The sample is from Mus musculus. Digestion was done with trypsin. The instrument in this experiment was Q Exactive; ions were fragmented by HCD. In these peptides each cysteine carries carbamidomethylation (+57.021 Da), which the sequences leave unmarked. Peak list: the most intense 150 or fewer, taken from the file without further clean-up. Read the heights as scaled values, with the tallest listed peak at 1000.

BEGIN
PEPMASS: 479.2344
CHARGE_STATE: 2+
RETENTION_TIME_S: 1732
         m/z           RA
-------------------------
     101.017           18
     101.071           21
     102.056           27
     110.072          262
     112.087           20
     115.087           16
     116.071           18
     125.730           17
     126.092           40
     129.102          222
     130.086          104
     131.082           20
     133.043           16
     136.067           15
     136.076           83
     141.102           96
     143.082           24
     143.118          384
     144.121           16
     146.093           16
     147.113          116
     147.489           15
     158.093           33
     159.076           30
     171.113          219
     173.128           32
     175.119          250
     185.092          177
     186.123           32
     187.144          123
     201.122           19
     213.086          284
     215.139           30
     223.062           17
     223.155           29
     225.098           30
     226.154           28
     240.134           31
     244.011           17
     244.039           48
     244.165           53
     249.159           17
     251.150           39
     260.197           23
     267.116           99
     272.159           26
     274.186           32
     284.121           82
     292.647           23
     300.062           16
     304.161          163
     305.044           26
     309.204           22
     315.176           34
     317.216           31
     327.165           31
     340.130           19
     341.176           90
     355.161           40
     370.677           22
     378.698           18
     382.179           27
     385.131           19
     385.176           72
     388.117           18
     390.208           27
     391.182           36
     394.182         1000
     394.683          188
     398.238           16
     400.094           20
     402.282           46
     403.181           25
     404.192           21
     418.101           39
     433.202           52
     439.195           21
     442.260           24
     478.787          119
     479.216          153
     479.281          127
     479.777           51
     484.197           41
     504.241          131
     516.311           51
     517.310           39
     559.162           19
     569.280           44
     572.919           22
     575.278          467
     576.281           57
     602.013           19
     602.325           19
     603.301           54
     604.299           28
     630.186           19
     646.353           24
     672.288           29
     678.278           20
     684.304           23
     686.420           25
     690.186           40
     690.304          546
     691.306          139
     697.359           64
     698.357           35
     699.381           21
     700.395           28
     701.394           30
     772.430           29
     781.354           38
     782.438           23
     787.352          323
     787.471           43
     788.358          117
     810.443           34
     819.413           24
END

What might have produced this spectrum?
VAPDAAEER (0.99)

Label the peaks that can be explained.
| m/z | ion |
|---|---|
| 175.12 | y1 |
| 304.16 | y2 |
| 433.20 | y3 |
| 504.24 | y4 |
| 575.28 | y5 |
| 690.30 | y6 |
| 787.35 | y7 |
| 394.18 | y7 2+ |
| 171.11 | b2 |
| 158.09 | y1-NH3 |
| 672.29 | y6-H2O |
| 385.18 | y7-H2O 2+ |
| 143.12 | a2 |
| 115.09 | AA-CO internal |
| 143.08 | AA internal |
| 185.09 | PD-CO internal |
| 213.09 | PD internal |
| 355.16 | APDA internal |
| 102.06 | Imm-E |
| 112.09 | Imm-R-NH3 |
| 144.12 | a2 iso1 |
| 394.68 | y7 2+ iso1 |
| 576.28 | y5 iso1 |
| 691.31 | y6 iso1 |
| 788.36 | y7 iso1 |